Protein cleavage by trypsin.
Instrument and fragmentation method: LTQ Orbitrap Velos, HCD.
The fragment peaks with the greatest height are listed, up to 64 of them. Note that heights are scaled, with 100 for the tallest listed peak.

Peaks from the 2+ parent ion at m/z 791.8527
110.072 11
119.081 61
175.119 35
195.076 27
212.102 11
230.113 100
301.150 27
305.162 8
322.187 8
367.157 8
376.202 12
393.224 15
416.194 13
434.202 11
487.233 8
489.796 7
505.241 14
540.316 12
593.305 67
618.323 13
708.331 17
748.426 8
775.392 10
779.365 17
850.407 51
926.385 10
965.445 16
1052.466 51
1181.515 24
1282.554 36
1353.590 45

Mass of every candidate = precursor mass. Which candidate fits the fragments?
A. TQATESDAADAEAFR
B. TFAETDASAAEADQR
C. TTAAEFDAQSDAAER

A: TQATESDAADAEAFR.

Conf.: firm
Peak identities:
y1: 175.12
b2-H2O: 212.10
b2: 230.11
b3: 301.15
y2-NH3: 305.16
y2: 322.19
y3-NH3: 376.20
y3: 393.22
y4-NH3: 505.24
y5: 593.31
y6: 708.33
y7: 779.37
y8: 850.41
y10: 1052.47
y11: 1181.52
y12: 1282.55
y13: 1353.59